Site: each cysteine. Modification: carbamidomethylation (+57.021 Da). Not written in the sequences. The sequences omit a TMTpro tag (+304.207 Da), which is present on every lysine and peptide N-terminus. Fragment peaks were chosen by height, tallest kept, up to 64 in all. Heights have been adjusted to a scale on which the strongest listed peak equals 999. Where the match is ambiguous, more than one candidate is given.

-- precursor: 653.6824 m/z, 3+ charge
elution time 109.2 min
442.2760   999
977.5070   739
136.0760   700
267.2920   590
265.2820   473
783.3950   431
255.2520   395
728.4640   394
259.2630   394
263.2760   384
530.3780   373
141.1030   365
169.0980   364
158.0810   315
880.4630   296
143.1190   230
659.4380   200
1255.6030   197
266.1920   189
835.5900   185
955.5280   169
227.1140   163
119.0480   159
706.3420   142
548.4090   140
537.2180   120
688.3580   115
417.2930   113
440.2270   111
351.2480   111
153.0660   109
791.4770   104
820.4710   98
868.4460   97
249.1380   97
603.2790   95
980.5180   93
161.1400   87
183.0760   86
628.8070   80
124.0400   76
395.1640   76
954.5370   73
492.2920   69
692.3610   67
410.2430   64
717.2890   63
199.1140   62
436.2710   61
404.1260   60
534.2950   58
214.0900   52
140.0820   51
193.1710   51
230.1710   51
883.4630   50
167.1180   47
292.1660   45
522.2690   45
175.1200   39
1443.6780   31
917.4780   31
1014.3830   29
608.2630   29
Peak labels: 175.1200 [y1] | 442.2760 [y4] | 783.3950 [y7] | 880.4630 [y8] | 977.5070 [y9] | 659.4380 [b3] | 292.1660 [internal PPP] | 136.0760 [immonium Y]
Best candidate: LLQCYPPPEDPAVR
Confidence in the match: 0.90
Molecular formula: C82[13C]7H140N20[15N]2O25S
Precursor error: -0.1 ppm
Backbone bonds with an ion: 6 of 13
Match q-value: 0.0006
Source protein: AP-2 complex subunit alpha (Ap2a2, A0A9J7JKZ4)
Neutral mass: 1958.025 Da
Order not fixed by the main ion series: L1-Q3, C4-Y5, P8-D10, P11-V13

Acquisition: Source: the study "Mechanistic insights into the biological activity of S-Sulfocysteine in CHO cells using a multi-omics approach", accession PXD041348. Derived from Cricetulus griseus. Sample details: run type: fraction series; strain: CHO-K1 GS; material: cells; extract: tryptic peptides, high pH reversed-phase fraction; fraction: fraction 2. Cleaved with trypsin. Instrument for these spectra: timsTOF Pro.